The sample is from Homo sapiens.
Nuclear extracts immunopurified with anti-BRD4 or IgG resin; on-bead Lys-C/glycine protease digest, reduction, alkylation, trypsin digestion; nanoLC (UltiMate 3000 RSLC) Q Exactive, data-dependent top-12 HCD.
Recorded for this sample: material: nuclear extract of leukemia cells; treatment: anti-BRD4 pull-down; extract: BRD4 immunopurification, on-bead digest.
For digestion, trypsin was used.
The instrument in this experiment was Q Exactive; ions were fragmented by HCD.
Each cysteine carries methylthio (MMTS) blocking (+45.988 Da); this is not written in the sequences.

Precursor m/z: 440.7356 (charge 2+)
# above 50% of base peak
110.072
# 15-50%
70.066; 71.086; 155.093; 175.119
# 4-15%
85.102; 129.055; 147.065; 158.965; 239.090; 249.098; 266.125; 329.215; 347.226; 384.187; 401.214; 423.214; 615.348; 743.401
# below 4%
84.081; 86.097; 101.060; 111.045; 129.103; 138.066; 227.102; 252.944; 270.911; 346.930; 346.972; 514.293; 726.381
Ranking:
1. HQTLPER, 0.99
Modified residues: none
Elemental formula: C37H61N13O12
Monoisotopic mass: 879.4563 Da
Error: +0.4 ppm
Explained intensity: 63%
Bonds covered: 5 of 6
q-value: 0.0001
Source protein: ATPase family AAA domain-containing protein 5 (ATAD5, Q96QE3)
Position in protein: 734-740
Taxon: Homo sapiens
Stretches of unproven order: P5-E6
Explained peaks:
y1: 175.119
y3: 401.214
y4: 514.293
y5: 615.348
y6: 743.401
b2: 266.125
y3-NH3: 384.187
y6-NH3: 726.381
b2-NH3: 249.098
internal PE: 227.102
immonium P: 70.066
immonium L/I: 86.097
immonium H: 110.072